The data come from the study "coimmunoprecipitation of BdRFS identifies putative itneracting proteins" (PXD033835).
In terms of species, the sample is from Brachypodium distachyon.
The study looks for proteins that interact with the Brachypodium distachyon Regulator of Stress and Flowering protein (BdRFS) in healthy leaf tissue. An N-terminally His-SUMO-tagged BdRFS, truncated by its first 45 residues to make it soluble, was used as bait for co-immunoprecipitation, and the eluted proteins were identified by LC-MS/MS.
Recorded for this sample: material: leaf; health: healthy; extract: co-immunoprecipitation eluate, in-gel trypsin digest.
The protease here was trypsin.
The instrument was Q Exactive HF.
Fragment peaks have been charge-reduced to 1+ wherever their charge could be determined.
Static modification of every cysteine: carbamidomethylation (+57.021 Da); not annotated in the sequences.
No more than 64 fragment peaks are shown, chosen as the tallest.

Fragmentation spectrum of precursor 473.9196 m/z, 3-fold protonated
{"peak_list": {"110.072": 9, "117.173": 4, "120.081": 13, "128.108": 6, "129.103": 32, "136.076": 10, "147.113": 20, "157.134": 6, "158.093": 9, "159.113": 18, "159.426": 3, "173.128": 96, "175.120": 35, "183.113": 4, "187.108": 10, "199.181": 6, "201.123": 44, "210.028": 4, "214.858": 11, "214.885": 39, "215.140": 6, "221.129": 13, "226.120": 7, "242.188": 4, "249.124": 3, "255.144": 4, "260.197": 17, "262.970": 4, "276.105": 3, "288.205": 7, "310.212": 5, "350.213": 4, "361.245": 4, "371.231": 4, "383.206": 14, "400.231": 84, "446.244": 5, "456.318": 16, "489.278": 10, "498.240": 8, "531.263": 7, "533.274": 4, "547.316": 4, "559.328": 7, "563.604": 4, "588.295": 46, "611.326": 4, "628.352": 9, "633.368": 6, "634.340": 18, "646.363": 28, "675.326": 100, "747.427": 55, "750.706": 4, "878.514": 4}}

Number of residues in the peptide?
The peptide has 13 residues.

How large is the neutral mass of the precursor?
From (m/z − 1.00728) × 3 we get 1418.737 Da.

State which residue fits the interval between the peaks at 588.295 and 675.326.
The interval measures 87.031 and matches serine (S), residue mass 87.032.

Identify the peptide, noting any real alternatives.
M[+15.9949]KGLLSVSGMPQR, probability 99%

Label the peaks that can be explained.
175.120 (y_1), 400.231 (y_3), 588.295 (y_5), 675.326 (y_6), 446.244 (b_4), 559.328 (b_5), 646.363 (b_6), 158.093 (y_1-17), 383.206 (y_3-17), 628.352 (b_6-18), 371.231 (internal GLLS)